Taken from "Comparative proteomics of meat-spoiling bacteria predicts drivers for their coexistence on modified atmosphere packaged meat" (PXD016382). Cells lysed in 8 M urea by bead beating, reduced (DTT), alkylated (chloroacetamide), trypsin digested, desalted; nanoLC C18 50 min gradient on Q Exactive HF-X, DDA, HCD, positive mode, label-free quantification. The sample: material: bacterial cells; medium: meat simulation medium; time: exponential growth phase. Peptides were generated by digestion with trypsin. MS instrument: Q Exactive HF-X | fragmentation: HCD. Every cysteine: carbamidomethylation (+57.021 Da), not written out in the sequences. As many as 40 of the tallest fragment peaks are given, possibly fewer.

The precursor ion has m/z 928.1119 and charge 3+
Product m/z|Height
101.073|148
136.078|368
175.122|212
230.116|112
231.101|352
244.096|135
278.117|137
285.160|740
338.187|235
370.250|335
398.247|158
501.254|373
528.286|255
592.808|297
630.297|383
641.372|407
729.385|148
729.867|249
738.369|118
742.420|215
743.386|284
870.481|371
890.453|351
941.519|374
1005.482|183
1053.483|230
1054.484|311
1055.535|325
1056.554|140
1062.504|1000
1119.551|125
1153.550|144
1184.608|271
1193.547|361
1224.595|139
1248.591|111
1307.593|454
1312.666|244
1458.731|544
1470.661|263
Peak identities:
y8 1062.504
y10 1307.593
b5 641.372
y4 630.297
b8 941.519
y3 501.254
b7 870.481
immonium Y 136.078
y9 1193.547
y6 890.453
b10^2 592.808
y5 743.386
b10 1184.608
y11 1470.661
b4 528.286
b11 1312.666
y2 338.187
b6 742.420
y1 175.122
y7 1005.482
immonium Q 101.073
YN internal 278.117
NE internal 244.096
b12^2 738.369
TQ internal 230.116
Interpretation: LREEITQANEQYNMGDFLEYYR (very strong, 99%)
Mods: none
Chemical formula: C122H180N32O41S
Calculated mass: 2781.2704 Da
Precursor mass error: +15.6 ppm
Matched intensity: 65%
Bonds covered: 17 of 21
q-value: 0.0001
Order not fixed by the main ion series: L1-E4, N9-E10